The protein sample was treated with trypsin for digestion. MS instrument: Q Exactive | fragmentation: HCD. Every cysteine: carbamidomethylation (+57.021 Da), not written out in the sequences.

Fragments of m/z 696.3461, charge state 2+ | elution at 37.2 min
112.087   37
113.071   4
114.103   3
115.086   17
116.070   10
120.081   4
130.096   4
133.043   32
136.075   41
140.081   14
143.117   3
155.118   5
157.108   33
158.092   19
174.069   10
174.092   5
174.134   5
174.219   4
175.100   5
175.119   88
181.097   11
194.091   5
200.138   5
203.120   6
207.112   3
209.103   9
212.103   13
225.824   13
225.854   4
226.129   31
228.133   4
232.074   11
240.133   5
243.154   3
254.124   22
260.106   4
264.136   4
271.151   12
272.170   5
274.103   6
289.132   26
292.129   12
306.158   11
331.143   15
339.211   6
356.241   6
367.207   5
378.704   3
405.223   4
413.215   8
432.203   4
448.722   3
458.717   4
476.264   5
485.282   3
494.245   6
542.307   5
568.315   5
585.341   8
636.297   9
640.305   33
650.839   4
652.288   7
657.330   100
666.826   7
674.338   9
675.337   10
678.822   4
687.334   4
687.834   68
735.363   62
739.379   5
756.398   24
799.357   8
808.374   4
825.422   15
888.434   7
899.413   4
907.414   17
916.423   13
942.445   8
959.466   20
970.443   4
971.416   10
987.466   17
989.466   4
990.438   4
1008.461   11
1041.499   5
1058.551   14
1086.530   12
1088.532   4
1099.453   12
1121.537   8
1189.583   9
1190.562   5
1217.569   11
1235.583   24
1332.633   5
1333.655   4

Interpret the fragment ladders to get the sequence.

Taking the precursor at m/z 696.3461 with its charge of 2+, we get a neutral mass of 1390.678 Da.

y series, read from the C-terminus, starting from water plus a proton (19.018):
y1 175.119: +156.101 = R
y2 306.158: +131.039 = M
y3 405.223: +99.065 = V
y4 476.264: +71.041 = A
y5 636.297: +160.033 = C(+57.02)
y6 735.363: +99.066 = V
y8 907.414: +172.051 = tentatively D + G, order unknown
y9 1008.461: +101.047 = T
y10 1121.537: +113.076 = L/I
y11 1235.583: +114.046 = N
The whole peptide (MH+) lies 156.10 above the last y ion, matching R

The b series goes from the N-terminus, and its starting value is a proton (1.007):
b2 271.151: +270.144 = tentatively N + R, order unknown
b4 485.282: +214.131 = tentatively L/I + T, order unknown
b5 542.307: +57.025 = G
b6 657.330: +115.023 = D
b7 756.398: +99.068 = V
b8 916.423: +160.025 = C(+57.02)
b9 987.466: +71.043 = A
b10 1086.530: +99.064 = V
b11 1217.569: +131.039 = M
The whole peptide (MH+ - H2O) lies 156.11 above the last b ion, matching R

Record: peptide RNLTGDVCAVMR, matched; mass 1390.681 Da, calculated. These steps cannot tell L from I.

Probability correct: 99%
Interpreted peaks: 112.087 (imm(R-NH3)), 133.043 (imm(C(cam))), 157.108 (y1-H2O), 158.092 (y1-NH3), 175.119 (y1), 200.138 (int(NL-CO)), 228.133 (int(NL)), 232.074 (int(CA)), 243.154 (a2), 254.124 (b2-NH3), 260.106 (int(VC)), 271.151 (b2), 274.103 (int(TGD)), 289.132 (y2-NH3), 306.158 (y2), 331.143 (int(VCA)), 356.241 (a3), 367.207 (b3-NH3), 378.704 (b7 2+), 405.223 (y3), 458.717 (b8 2+), 476.264 (y4), 485.282 (b4), 494.245 (b9 2+), 542.307 (b5), 636.297 (y5), 640.305 (b6-NH3), 657.330 (b6), 687.334 (prec-H2O 2+), 687.834 (prec-NH3 2+), 735.363 (y6), 739.379 (b7-NH3), 756.398 (b7), 888.434 (a8), 899.413 (b8-NH3), 907.414 (y8), 916.423 (b8), 959.466 (a9), 970.443 (b9-NH3), 987.466 (b9), 990.438 (y9-H2O), 1008.461 (y9), 1086.530 (b10), 1121.537 (y10), 1189.583 (a11), 1217.569 (b11), 1235.583 (y11)